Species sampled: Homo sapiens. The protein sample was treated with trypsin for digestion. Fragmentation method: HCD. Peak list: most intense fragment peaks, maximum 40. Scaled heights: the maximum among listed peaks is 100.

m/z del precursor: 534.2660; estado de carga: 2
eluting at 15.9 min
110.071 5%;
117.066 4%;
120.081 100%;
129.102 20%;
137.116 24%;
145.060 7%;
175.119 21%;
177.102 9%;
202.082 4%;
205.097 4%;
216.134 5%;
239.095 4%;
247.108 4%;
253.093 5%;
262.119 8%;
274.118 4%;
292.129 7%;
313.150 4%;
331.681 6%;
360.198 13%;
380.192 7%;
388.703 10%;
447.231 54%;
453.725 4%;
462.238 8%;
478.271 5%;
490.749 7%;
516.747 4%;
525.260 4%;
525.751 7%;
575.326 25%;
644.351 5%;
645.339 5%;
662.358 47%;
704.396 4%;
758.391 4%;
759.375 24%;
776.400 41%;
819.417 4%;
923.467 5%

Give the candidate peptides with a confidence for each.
{"SGFNSKSGQR": "99%"}

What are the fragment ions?
175.119 = y1; 360.198 = y3; 447.231 = y4; 575.326 = y5; 662.358 = y6; 331.681 = y6^2; 776.400 = y7; 388.703 = y7^2; 923.467 = y8; 462.238 = y8^2; 490.749 = y9^2; 145.060 = b2; 292.129 = b3; 644.351 = y6-18; 758.391 = y7-18; 759.375 = y7-17; 380.192 = y7-17^2; 453.725 = y8-17^2; 274.118 = b3-18; 117.066 = a2; 525.260 = p-18^2; 525.751 = p-17^2; 177.102 = internal GF-28; 202.082 = internal NS; 205.097 = internal GF; 216.134 = internal SK; 262.119 = internal FN; 120.081 = Imm-F

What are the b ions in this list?
b2 and b3.

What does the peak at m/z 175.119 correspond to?
Ion: y1. m/z: 175.119. Corresponds to the last residue (R), charge 1+.

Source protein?
Heterogeneous nuclear ribonucleoproteins C1/C2 (HNRNPC, P07910), residues 171 to 180.